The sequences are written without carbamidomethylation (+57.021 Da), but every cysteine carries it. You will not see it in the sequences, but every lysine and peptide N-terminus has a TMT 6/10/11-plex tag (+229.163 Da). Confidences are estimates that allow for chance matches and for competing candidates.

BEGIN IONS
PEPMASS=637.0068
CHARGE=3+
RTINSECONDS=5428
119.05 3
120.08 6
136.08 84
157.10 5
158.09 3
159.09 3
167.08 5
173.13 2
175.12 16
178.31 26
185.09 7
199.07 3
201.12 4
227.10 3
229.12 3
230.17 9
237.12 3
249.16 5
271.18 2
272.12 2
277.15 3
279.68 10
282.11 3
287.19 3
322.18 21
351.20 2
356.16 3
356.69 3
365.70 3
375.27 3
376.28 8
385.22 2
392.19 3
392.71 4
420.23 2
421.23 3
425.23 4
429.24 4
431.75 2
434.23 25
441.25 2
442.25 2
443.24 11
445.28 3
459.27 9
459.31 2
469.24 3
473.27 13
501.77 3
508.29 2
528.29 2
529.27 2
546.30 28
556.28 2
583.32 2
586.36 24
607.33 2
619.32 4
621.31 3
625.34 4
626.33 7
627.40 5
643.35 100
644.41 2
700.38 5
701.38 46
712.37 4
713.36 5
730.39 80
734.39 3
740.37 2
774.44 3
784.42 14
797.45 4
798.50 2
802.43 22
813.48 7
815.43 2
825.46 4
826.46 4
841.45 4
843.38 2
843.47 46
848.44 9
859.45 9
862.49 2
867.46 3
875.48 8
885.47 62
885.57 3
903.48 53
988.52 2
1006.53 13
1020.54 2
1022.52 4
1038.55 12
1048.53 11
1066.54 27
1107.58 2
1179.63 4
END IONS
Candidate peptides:
1. GWLDTTYLSPSGNLR - 99%
Mods: only the fixed ones | Theoretical neutral mass: 1907.9944 Da | Explained intensity: 78% | Backbone bonds with an ion: 12 of 14 | Stretches of unproven order: G12-L14
Matched peaks:
136.08,imm(Y)
157.10,int(SP-CO)
158.09,y1-NH3
159.09,imm(W)
167.08,int(SP-H2O)
173.13,int(LS-CO)
175.12,y1
185.09,int(SP)
201.12,int(LS)
229.12,int(LD)
230.17,intact tag
249.16,int(YL-CO)
271.18,y2-NH3
272.12,int(SPS)
277.15,int(YL)
287.19,b1
322.18,y6++
356.16,int(PSGN)
356.69,y7-H2O++
365.70,y7++
385.22,y3-NH3
442.25,y4-NH3
445.28,a2
459.27,y4
469.24,int(PSGNL)
473.27,b2
528.29,y5-H2O
529.27,y5-NH3
546.30,y5
586.36,b3
625.34,y6-H2O
626.33,y6-NH3
643.35,y6
701.38,b4
712.37,y7-H2O
713.36,y7-NH3
730.39,y7
774.44,a5
784.42,b5-H2O
802.43,b5
825.46,y8-H2O
843.47,y8
875.48,a6
885.47,b6-H2O
903.48,b6
988.52,y9-H2O
1006.53,y9
1038.55,a7
1048.53,b7-H2O
1066.54,b7
1107.58,y10
1179.63,b8
Probably co-isolated: FEDLNLSPELM[+15.9949]K (3+), giving y1 376.28, b3 621.31, b4 734.39, b5 848.44, y5 862.49

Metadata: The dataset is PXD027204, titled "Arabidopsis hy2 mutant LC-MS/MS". The sample material stems from Arabidopsis thaliana. Conditions of this sample: strain: Col-4; material: seedlings; genotype: wild type; medium: half-strength Murashige and Skoog, 1% sucrose, agar; fraction: 5. Enzyme: trypsin. The measurements used Orbitrap Fusion Lumos as the mass spectrometer and HCD for fragmentation.